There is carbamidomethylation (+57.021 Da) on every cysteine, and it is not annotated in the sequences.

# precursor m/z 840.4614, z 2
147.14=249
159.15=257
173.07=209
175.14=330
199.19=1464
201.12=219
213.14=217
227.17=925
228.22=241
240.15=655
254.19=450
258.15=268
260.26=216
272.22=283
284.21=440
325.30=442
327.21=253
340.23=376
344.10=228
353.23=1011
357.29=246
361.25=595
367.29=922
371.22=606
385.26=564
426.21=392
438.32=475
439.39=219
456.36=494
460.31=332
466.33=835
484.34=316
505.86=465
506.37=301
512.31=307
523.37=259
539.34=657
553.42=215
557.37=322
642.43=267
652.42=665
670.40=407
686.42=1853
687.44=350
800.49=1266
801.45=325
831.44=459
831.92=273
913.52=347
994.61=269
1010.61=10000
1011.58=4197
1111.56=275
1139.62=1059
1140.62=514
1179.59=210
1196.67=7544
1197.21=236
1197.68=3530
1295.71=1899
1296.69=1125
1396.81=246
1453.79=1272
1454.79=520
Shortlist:
* LLGTVGEPINPEVWR [99%]
Molecular formula: C77H122N20O22
Matched intensity: 76%
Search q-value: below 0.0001
Protein match: Acetate--CoA ligase (Nmar_0701, A9A4A8)
Location: 363-377
Taxon: Nitrosopumilus maritimus
Neutral mass: 1678.908 Da
Labelled peaks:
- 175.14: y1+
- 361.25: y2+
- 460.31: y3+
- 686.42: y5+
- 800.49: y6+
- 913.52: y7+
- 1010.61: y8+
- 505.86: y8++
- 1139.62: y9+
- 1196.67: y10+
- 1295.71: y11+
- 1396.81: y12+
- 1453.79: y13+
- 227.17: b2+
- 284.21: b3+
- 385.26: b4+
- 484.34: b5+
- 670.40: b7+
- 994.61: b10+
- 1179.59: y10-NH3+
- 367.29: b4-H2O+
- 466.33: b5-H2O+
- 523.37: b6-H2O+
- 652.42: b7-H2O+
- 199.19: a2+
- 357.29: a4+
- 456.36: a5+
- 642.43: a7+
- 159.15: imm(W)
- 687.44: y5+ 13C
- 801.45: y6+ 13C
- 1011.58: y8+ 13C
- 1140.62: y9+ 13C
- 1296.69: y11+ 13C
- 1454.79: y13+ 13C

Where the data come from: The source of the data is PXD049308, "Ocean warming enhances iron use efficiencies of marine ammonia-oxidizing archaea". Sampled organism(s): Nitrosopumilus maritimus SCM1. Experimental condition: strain: SCM1; material: whole cells; medium: trace metal clean medium with 1 mM ammonia. Digestion: trypsin. The mass spectrometer used for acquisition was Orbitrap Fusion. The fragment scans are low resolution (about ±0.5 m/z).